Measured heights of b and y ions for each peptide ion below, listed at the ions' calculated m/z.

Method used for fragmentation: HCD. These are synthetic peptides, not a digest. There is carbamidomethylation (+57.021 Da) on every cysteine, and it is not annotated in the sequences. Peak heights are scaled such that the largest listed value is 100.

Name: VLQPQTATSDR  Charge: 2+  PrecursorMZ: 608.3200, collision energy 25
    175.1190/1 [y1]
    213.1598/18 [b2]
    290.1459/1 [y2]
    341.2183/32 [b3]
    377.1779/2 [y3]
    389.6881/1 [y7++]
    438.2145/24 [y8++]
    478.2256/5 [y4]
    502.2438/17 [y9++]
    549.2627/4 [y5]
    558.7858/2 [y10++]
    566.3297/1 [b5]
    650.3104/5 [y6]
    667.3774/1 [b6]
    738.4145/1 [b7]
    778.3690/2 [y7]
    839.4622/1 [b8]
    875.4218/100 [y8]
    1003.4803/8 [y9]
    1041.5211/1 [b10]
    1116.5643/1 [y10]

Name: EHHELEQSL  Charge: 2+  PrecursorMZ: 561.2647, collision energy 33
    110.0706/10 [imm. H]
    132.1019/52 [y1]
    219.1339/100 [y2]
    267.1088/49 [b2]
    347.1925/10 [y3]
    388.1721/20 [b6++]
    404.1677/45 [b3]
    452.2014/27 [b7++]
    495.7174/16 [b8++]
    533.2103/56 [b4]
    646.2944/59 [b5]
    775.3369/75 [b6]
    903.3955/30 [b7]

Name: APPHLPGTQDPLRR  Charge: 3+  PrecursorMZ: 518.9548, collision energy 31
    169.0972/17 [b2]
    175.1190/8 [y1]
    266.1499/1 [b3]
    271.1821/25 [y4++]
    403.2088/2 [b4]
    443.2487/1 [y7++]
    471.7594/1 [y8++]
    516.2929/6 [b5]
    520.2858/39 [y9++]
    541.3569/18 [y4]
    576.8278/16 [y10++]
    645.3573/17 [y11++]
    693.8837/100 [y12++]
    742.4100/2 [y13++]
    784.4424/1 [y6]
    1014.5003/1 [b10]
    1039.5643/5 [y9]
    1152.6484/1 [y10]

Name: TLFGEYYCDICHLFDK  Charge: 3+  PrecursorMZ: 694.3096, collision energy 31
    147.1128/13 [y1]
    215.1390/78 [b2]
    262.1397/20 [y2]
    409.2082/22 [y3]
    522.2922/16 [y4]
    604.2654/10 [y9++]
    659.3511/15 [y5]
    685.7970/27 [y10++]
    767.3287/35 [y11++]
    819.3818/23 [y6]
    831.8500/17 [y12++]
    860.3607/58 [y13++]
    932.4658/16 [y7]
    933.8949/100 [y14++]
    1047.4928/21 [y8]
    1207.5234/32 [y9]
    1370.5868/25 [y10]

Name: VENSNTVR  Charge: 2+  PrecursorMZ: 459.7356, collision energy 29
    175.1190/9 [y1]
    229.1183/39 [b2]
    274.1874/2 [y2]
    375.2350/2 [y3]
    489.2780/10 [y4]
    576.3100/23 [y5]
    690.3529/100 [y6]
    819.3955/39 [y7]

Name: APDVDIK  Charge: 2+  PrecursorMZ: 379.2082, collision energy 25
    147.1128/10 [y1]
    169.0972/8 [b2]
    260.1969/56 [y2]
    284.1241/3 [b3]
    343.6896/100 [y6++]
    375.2238/4 [y3]
    383.1925/2 [b4]
    474.2922/8 [y4]
    498.2195/14 [b5]
    589.3192/36 [y5]
    611.3035/1 [b6]
    686.3719/23 [y6]

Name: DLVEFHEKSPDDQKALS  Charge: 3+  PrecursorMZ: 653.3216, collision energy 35
    106.0499/8 [y1]
    110.0706/23 [imm. H]
    219.1339/12 [y2]
    229.1183/100 [b2]
    290.1711/1 [y3]
    328.1867/19 [b3]
    418.2660/9 [y4]
    437.2193/13 [y8++]
    457.2293/6 [b4]
    480.7353/1 [y9++]
    546.3246/4 [y5]
    591.7931/1 [b10++]
    609.3041/2 [y11++]
    649.3066/2 [b11++]
    661.3515/4 [y6]
    677.8335/7 [y12++]
    706.8201/11 [b12++]
    741.3566/6 [b6]
    751.3677/6 [y13++]
    776.3785/4 [y7]
    815.8890/7 [y14++]
    865.4232/8 [y15++]
    870.4154/7 [b15++]
    873.4312/8 [y8]
    960.4633/4 [y9]
    998.4942/2 [b8]
    1088.5582/3 [y10]
    1217.6008/1 [y11]

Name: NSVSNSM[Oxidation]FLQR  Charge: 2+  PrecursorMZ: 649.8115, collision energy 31
    175.1190/24 [y1]
    202.0822/48 [b2]
    301.1506/35 [b3]
    303.1775/19 [y2]
    388.1827/4 [b4]
    416.2616/13 [y3]
    456.2238/3 [y7++]
    499.7398/3 [y8++]
    549.2740/3 [y9++]
    563.3300/19 [y4]
    710.3654/15 [y5]
    797.3975/23 [y6]
    911.4404/25 [y7]
    998.4724/100 [y8]
    1097.5408/15 [y9]
    1184.5729/2 [y10]

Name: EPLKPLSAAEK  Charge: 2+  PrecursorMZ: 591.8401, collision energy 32
    147.1128/15 [y1]
    227.1026/3 [b2]
    276.1554/6 [y2]
    347.1925/4 [y3]
    418.2296/3 [y4]
    422.2504/9 [y8++]
    468.2816/1 [b4]
    478.7924/3 [y9++]
    505.2617/8 [y5]
    527.3188/12 [y10++]
    618.3457/2 [y6]
    715.3985/100 [y7]
    843.4935/12 [y8]
    907.5247/2 [b9]
    956.5775/10 [y9]
    1036.5674/4 [b10]

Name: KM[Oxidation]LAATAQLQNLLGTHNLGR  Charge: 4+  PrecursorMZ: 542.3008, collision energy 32
    175.1190/20 [y1]
    232.1404/12 [y2]
    298.6668/7 [y5++]
    316.6754/9 [b6++]
    345.2245/7 [y3]
    349.1906/6 [y6++]
    352.1940/24 [b7++]
    377.7014/37 [y7++]
    389.2217/6 [b3]
    408.2266/9 [y11+++]
    416.2233/8 [b8++]
    434.2434/60 [y8++]
    459.2674/22 [y4]
    460.2588/20 [b4]
    472.7653/6 [b9++]
    490.7854/28 [y9++]
    512.2864/5 [y14+++]
    531.2960/41 [b5]
    536.7946/14 [b10++]
    547.8069/87 [y10++]
    593.3271/5 [y17+++]
    593.8161/8 [b11++]
    596.3263/29 [y5]
    611.8362/63 [y11++]
    632.3436/64 [b6]
    650.3581/10 [b12++]
    668.3782/81 [y12++]
    697.3740/21 [y6]
    703.3807/45 [b7]
    732.4075/21 [y13++]
    735.4109/10 [b14++]
    754.3954/100 [y7]
    831.4393/53 [b8]
    867.4796/58 [y8]
    980.5636/8 [y9]
    1094.6066/15 [y10]

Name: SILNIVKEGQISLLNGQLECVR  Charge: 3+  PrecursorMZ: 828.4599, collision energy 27
    175.1190/30 [y1]
    201.1234/36 [b2]
    314.2074/12 [b3]
    428.2504/22 [b4]
    434.2180/29 [y3]
    541.3344/17 [b5]
    541.8138/18 [b10++]
    563.2606/27 [y4]
    641.8719/18 [b12++]
    676.3447/33 [y5]
    840.4882/16 [b16++]
    861.4247/71 [y7]
    972.0226/18 [y17++]
    975.4677/100 [y8]
    1028.5646/18 [y18++]
    1082.6205/23 [b10]
    1085.5861/22 [y19++]
    1088.5518/51 [y9]
    1142.1281/14 [y20++]
    1201.6357/14 [y10]
    1288.6678/23 [y11]

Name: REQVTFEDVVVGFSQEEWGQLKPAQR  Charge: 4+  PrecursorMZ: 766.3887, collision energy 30
    175.1190/6 [y1]
    286.1510/1 [b2]
    303.1775/2 [y2]
    374.2146/1 [y3]
    381.2007/1 [b6++]
    414.2096/3 [b3]
    445.7220/4 [b7++]
    449.2669/1 [y8++]
    471.2674/66 [y4]
    503.2354/18 [b8++]
    513.2780/12 [b4]
    542.3065/5 [y9++]
    552.7697/20 [b9++]
    568.6215/1 [y14+++]
    599.3624/14 [y5]
    602.3038/9 [b10++]
    606.8278/6 [y10++]
    614.3256/16 [b5]
    620.6515/4 [y16+++]
    651.8381/2 [b11++]
    671.3491/9 [y11++]
    680.3488/2 [b12++]
    712.4464/7 [y6]
    735.3784/10 [y12++]
    761.3940/15 [b6]
    778.8944/29 [y13++]
    840.5050/4 [y7]
    852.4286/29 [y14++]
    880.9394/100 [y15++]
    890.4366/10 [b7]
    897.5265/16 [y8]
    930.4736/54 [y16++]
    980.0078/20 [y17++]
    1005.4636/78 [b8]
    1029.5420/1 [y18++]
    1083.6058/12 [y9]
    1087.0554/1 [y19++]
    1104.5320/51 [b9]
    1203.6005/26 [b10]
    1212.6484/6 [y10]
    1302.6688/2 [b11]
    1341.6909/4 [y11]
    1359.6903/2 [b12]